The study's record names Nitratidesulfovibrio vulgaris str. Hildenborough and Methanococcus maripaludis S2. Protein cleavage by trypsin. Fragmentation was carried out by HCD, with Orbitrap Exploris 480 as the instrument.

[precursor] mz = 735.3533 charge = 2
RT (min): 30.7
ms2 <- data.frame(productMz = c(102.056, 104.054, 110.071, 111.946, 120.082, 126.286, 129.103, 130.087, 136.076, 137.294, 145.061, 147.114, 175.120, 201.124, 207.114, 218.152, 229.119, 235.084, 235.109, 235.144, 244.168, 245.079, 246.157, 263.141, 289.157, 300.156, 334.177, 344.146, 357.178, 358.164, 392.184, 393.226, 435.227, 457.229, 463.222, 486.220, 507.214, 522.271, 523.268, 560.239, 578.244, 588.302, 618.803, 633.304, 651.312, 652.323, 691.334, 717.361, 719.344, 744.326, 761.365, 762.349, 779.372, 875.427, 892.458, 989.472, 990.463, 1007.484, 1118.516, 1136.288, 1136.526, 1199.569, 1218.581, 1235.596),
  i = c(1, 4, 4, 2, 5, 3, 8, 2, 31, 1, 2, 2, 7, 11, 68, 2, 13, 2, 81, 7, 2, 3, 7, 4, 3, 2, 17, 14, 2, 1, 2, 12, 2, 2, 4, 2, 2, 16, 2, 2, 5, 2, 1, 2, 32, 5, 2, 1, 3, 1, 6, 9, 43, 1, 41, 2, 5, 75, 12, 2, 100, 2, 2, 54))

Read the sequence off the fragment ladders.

The neutral mass is 1468.692 Da for the 2+ precursor at m/z 735.3533.

y ions: C-terminus first, starting mass water plus a proton (19.018):
y1 175.120: +156.102 = R
y2 246.157: +71.037 = A
y3 393.226: +147.069 = F
y4 522.271: +129.045 = E
y5 651.312: +129.041 = E
y6 779.372: +128.060 = Q
y7 892.458: +113.086 = L/I
y8 1007.484: +115.026 = D
y9 1136.526: +129.042 = E
y10 1235.596: +99.070 = V
Subtract the last y ion from the whole peptide (MH+): 234.10 = a gap (could be A + Y, or F + S, or H + P, in either order)

b ladder, starting at 1.007 for a proton, read from the N-terminus:
b2 235.109: +234.102 = a gap (could be A + Y, or F + S, or H + P, in either order)
b3 334.177: +99.068 = V
b4 463.222: +129.045 = E
b5 578.244: +115.022 = D
b6 691.334: +113.090 = L/I

That gives (234.102 Da)VEDLQEEFAR; these steps do not settle the rest. I and L are not distinguished.

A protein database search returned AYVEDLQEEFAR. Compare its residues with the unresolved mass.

AY accounts for the 234.102 gap (calc. 234.100).
The whole peptide comes to 1468.683 Da, against 1468.692 measured.

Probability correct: 99%
Peak annotations:
immonium E 102.056
immonium F 120.082
immonium Y 136.076
y1+ 175.120
int VE-CO 201.124
a2+ 207.114
int VE 229.119
b2+ 235.109
int YV-CO 235.144
int ED 245.079
y2+ 246.157
int YV 263.141
b3+ 334.177
int VED 344.146
int DLQ 357.178
int EDL 358.164
int YVE 392.184
y3+ 393.226
a4+ 435.227
int VEDL 457.229
b4+ 463.222
int EDLQ 486.220
int YVED 507.214
y4+ 522.271
b5-H2O+ 560.239
b5+ 578.244
y5-H2O+ 633.304
y5+ 651.312
b6+ 691.334
y6-H2O+ 761.365
y6-NH3+ 762.349
y6+ 779.372
y7-NH3+ 875.427
y7+ 892.458
y8-H2O+ 989.472
y8-NH3+ 990.463
y8+ 1007.484
y9-H2O+ 1118.516
y9+ 1136.526
y10-NH3+ 1218.581
y10+ 1235.596